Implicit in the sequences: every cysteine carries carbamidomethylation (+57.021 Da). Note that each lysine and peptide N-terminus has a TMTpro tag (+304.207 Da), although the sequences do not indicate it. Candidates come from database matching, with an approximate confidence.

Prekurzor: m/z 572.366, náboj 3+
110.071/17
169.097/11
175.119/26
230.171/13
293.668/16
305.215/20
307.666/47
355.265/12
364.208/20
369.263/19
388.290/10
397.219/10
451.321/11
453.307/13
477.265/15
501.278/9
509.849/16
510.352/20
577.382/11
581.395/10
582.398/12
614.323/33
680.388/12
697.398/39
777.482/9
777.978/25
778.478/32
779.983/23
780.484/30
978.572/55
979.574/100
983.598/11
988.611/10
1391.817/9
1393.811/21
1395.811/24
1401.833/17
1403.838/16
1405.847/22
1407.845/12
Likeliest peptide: KPALPVSPAAR (confidence 99%)
Modifications: only the fixed ones; Cleavages seen: 5 of 10; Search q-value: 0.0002; Source protein: Kanadaptin (SLC4A1AP, Q9BWU0); Residues: 22-32; Organism: Homo sapiens; Residues whose order the peaks leave open: P2-A3, P5-V6, S7-A10
Peak annotations: 175.119 (y1); 305.215 (tag ion); 369.263 (b1^2+); 397.219 (y4-NH3); 453.307 (b3^2+); 501.278 (y5); 509.849 (b4^2+); 510.352 (b4^2+ M+1); 697.398 (y7); 978.572 (y10)

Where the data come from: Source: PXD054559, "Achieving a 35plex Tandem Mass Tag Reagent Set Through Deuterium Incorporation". The biological material was derived from Homo sapiens. Conditions of this sample: material: cells. Proteins were digested with trypsin. The method of fragmentation was HCD.